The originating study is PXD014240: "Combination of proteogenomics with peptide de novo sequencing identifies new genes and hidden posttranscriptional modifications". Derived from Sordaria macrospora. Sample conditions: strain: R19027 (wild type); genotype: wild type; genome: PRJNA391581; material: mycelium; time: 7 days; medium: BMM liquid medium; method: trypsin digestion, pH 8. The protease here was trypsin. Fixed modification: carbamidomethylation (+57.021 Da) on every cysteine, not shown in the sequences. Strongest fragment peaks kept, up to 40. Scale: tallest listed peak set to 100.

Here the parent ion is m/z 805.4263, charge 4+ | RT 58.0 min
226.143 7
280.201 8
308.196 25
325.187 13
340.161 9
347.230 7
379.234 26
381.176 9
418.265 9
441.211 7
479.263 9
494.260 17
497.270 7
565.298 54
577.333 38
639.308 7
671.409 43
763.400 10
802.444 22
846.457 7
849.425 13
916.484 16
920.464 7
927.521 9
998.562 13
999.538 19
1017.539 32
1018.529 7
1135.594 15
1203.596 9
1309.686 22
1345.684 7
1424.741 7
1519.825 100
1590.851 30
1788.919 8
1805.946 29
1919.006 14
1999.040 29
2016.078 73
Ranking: {"ADPPIAPTPQNTPLNTAPISSHAQQPGVASIK": 0.99}
Molecular formula: C141H228N40O46
Theoretical neutral mass: 3217.6731 Da
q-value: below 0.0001
Protein match: Nucleosome assembly protein (SMACR_04506, A0A8S9A309)
Location: 113-144
Protein's organism: Sordaria macrospora
Neutral mass: 3217.676 Da
What each peak is:
- PPI internal, 308.20
- PLN internal, 325.19
- PQN internal, 340.16
- y3, 347.23
- PPIA internal, 379.23
- b4, 381.18
- y4, 418.27
- TPQN internal, 441.21
- b5, 494.26
- PLNTA internal, 497.27
- b6, 565.30
- PPIAPT internal, 577.33
- PTPQNT internal, 639.31
- y7, 671.41
- b8, 763.40
- y17++, 846.46
- y9, 927.52
- y10, 998.56
- y20-H2O++, 999.54
- b12, 1203.60
- y13, 1309.69
- y15, 1519.83
- y16, 1590.85
- y18-NH3, 1788.92
- y18, 1805.95
- y19, 1919.01
- y20-NH3, 1999.04
- y20, 2016.08